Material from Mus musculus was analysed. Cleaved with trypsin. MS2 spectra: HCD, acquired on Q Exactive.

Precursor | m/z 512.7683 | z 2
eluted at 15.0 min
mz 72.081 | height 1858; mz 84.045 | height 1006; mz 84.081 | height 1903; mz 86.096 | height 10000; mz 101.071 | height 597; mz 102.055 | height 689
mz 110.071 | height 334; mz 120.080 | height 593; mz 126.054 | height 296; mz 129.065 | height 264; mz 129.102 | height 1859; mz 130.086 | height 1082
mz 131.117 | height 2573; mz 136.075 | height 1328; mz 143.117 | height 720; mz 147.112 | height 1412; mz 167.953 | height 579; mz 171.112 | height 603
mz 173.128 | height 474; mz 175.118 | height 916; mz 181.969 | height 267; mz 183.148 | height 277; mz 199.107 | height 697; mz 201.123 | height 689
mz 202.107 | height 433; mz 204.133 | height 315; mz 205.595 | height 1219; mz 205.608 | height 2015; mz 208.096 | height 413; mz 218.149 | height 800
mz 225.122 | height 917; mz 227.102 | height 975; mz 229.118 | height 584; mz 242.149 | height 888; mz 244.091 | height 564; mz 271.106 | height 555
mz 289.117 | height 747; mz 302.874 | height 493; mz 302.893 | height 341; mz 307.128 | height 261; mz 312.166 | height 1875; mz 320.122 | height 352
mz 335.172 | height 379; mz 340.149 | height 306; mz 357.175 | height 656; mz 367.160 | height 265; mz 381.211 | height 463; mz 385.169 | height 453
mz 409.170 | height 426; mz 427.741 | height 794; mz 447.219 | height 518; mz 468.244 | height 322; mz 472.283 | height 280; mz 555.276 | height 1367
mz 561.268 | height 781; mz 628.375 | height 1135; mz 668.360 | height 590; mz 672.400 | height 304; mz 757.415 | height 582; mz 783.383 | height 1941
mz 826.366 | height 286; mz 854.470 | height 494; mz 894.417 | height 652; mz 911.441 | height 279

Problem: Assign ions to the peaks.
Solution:
147.112: y(1)+ +K
218.149: y(2)+ +A
381.211: y(3)+ +Y
468.244: y(4)+ +S
555.276: y(5)+ +S
668.360: y(6)+ +I
783.383: y(7)+ +D
911.441: y(8)+ +Q
242.149: b(2)+ +LQ
357.175: b(3)+ +D
129.102: y(1)-H2O+
130.086: y(1)-NH3+
201.123: y(2)-NH3+
894.417: y(8)-NH3+
447.219: y(8)-H2O++
225.122: b(2)-NH3+
340.149: b(3)-NH3+
229.118: int. DI
244.091: int. QD
409.170: int. SSYA
84.045: Imm-Q-NH3
84.081: Imm-K-NH3
86.096: Imm-L/I
101.071: Imm-Q
136.075: Imm-Y

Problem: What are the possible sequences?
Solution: LQDISSYAK
Posterior probability: 99%

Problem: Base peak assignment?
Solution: For m/z 86.096, the assignment is Imm-L/I: the immonium ion of leucine or isoleucine.

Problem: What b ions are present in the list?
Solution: b2 and b3.

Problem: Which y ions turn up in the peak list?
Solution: y1, y2, y3, y4, y5, y6, y7 and y8.